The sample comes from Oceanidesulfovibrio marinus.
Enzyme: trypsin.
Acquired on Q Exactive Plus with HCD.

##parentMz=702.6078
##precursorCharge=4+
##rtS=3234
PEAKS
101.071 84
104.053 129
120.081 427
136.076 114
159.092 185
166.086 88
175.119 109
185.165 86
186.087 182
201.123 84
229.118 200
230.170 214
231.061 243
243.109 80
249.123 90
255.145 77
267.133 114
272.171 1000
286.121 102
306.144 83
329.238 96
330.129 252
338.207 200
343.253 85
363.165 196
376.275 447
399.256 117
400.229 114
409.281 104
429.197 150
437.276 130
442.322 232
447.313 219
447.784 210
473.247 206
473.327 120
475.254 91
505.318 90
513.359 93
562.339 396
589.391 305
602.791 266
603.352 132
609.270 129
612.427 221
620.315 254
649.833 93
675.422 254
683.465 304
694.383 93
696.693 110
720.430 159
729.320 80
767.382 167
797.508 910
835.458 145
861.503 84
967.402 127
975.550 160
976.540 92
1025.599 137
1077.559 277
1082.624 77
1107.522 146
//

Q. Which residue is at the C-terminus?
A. Residue: arginine (R).

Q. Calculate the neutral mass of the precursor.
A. (m/z − 1.00728) × 4 = 2806.402 Da.

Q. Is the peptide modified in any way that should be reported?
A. Modified: yes (a TMT 6/10/11-plex tag on the N-terminus).

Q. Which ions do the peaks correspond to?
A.
mz,ion
175.119,y1
272.171,y2
473.247,y4
620.315,y5
767.382,y6
1107.522,y9
602.791,y10 2+
329.238,b1
442.322,b2
589.391,b3
720.430,b4
835.458,b5
1077.559,b8
255.145,y2-NH3
243.109,internal-GGQ
101.071,imm(Q)
104.053,imm(M)
120.081,imm(F)
230.170,whole tag

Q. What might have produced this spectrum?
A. [TMT6plex]-VIFMDGGQIVEQGPPNEFFSNPR 0.99

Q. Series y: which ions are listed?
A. y1, y2, y4, y5, y6, y9 and y10.